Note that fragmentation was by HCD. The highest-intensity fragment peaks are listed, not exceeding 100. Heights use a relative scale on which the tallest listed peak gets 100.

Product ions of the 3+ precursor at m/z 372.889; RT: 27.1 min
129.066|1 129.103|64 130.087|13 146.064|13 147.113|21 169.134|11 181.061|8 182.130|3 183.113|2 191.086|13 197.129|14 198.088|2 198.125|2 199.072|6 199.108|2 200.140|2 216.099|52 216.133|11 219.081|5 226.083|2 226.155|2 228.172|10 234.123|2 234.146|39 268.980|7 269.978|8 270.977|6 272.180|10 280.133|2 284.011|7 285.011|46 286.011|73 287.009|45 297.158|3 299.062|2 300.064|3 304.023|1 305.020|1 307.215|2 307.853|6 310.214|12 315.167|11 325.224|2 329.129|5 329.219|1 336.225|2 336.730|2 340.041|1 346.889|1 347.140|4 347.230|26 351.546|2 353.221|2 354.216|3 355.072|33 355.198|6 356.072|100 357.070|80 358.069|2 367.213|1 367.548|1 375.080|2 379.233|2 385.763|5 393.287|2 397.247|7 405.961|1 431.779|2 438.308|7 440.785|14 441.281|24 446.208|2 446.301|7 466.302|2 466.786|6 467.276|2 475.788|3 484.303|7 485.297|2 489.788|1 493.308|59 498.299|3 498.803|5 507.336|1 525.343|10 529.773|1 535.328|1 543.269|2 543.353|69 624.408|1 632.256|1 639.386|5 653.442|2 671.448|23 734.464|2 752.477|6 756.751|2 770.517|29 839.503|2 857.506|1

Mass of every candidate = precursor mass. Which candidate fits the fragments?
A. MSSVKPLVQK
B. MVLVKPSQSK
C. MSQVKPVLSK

The answer is C, MSQVKPVLSK.

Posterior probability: 99%
Interpreted peaks: 129.103 y1-H2O, 130.087 y1-NH3, 147.113 y1, 191.086 a2, 216.133 y2-H2O, 219.081 b2, 234.146 y2, 272.180 y5++, 297.158 int(SQV-H2O), 310.214 int(PVL), 315.167 int(SQV), 325.224 int(VKP), 329.129 b3-H2O, 329.219 y3-H2O, 336.225 y6++, 347.140 b3, 347.230 y3, 367.213 precursor-NH3+++, 367.548 precursor-NH3+++ iso1, 385.763 y7++, 397.247 int(PVLS), 438.308 int(KPVL), 440.785 y8-H2O++, 441.281 y8-NH3++, 446.208 b4, 446.301 y4, 484.303 y9-H2O++, 493.308 y9++, 525.343 y5-H2O, 543.353 y5, 653.442 y6-H2O, 671.448 y6, 770.517 y7